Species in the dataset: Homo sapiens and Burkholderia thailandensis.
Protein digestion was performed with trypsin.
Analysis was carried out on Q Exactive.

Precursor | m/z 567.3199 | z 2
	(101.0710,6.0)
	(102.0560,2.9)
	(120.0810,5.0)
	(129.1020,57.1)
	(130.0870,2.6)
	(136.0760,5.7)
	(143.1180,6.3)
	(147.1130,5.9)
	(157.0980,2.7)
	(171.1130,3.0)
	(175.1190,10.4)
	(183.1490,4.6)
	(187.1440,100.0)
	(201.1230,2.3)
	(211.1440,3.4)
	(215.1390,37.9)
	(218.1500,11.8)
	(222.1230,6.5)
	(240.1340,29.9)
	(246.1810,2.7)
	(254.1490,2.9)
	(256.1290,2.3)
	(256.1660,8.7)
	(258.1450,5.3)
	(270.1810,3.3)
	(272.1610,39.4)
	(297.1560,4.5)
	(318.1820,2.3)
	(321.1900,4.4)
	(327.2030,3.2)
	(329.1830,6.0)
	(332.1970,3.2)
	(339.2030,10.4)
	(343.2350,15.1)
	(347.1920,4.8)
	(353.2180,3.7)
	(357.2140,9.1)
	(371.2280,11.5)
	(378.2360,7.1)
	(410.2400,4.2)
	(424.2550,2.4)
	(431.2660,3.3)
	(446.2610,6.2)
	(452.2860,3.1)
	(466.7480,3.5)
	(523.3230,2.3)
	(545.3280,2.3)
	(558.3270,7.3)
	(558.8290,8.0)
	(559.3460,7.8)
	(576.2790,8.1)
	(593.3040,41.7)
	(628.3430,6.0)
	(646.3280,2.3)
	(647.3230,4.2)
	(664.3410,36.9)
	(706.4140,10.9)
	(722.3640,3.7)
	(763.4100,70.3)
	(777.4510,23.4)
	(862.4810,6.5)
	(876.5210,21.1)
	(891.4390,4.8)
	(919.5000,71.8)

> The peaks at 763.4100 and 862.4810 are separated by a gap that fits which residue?
The spacing of 99.0710 matches valine (V), whose residue mass is 99.0684.

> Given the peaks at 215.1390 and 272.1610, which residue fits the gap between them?
With a residue mass of 57.0215, glycine (G) matches the gap of 57.0220.

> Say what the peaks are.
  175.1190 y1
  593.3040 y5
  297.1560 y5²⁺
  664.3410 y6
  763.4100 y7
  862.4810 y8
  919.5000 y9
  215.1390 b2
  272.1610 b3
  371.2280 b4
  576.2790 y5-NH3
  646.3280 y6-H2O
  254.1490 b3-H2O
  353.2180 b4-H2O
  452.2860 b5-H2O
  523.3230 b6-H2O
  187.1440 a2
  343.2350 a4
  129.1020 int GV-CO
  143.1180 int LG-CO
  157.0980 int GV
  171.1130 int LG
  256.1290 int PGT
  256.1660 int GVV
  270.1810 int LGV
  327.2030 int GVVA
  136.0760 imm Y

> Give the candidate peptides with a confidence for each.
{"TLGVVAPGTYR": "secure, 99%"}

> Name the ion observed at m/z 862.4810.
mz=862.4810; ion=y8; description=the last 8 residues (VVAPGTYR), charge 1+

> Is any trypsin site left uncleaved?
Count: 0.